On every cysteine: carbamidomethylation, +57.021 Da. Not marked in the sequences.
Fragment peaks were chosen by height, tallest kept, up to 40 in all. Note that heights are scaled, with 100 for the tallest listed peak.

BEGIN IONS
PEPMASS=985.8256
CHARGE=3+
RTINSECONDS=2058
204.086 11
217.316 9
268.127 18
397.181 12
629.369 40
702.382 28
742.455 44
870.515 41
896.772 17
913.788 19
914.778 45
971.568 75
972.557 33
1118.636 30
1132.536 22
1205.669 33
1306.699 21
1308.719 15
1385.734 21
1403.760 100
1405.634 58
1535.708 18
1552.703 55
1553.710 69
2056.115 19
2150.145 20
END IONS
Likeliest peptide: SLYLQHNEFSGEFPTSFTQLNNLIR, fairly confident, 90%
PTMs: none
Formula: C134H199N35O41
Precursor mass error: -0.4 ppm
Explained intensity: 73%
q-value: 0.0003
Neutral mass: 2954.455 Da
Order not fixed by the main ion series: S1-F9, S10-E12, N21-R25
Interpreted peaks: 629.369 [y5], 702.382 [y12^2], 742.455 [y6], 870.515 [y7], 971.568 [y8], 1118.636 [y9], 1132.536 [b9], 1205.669 [y10], 1306.699 [y11], 1385.734 [y12-18], 1403.760 [y12], 1405.634 [b12], 1552.703 [b13], 1553.710 [b13 13C]

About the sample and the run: Sample conditions: organism: Arabidopsis thaliana; strain: Columbia; material: native 2D gel piece of submerged culture medium; genotype: wild type; medium: B5 liquid medium with 1% sucrose; extract: in-gel Lys-C/trypsin digest; in-gel activity: highest active spot. Digestion protease: trypsin. Precursors were fragmented using HCD; instrument: Q Exactive.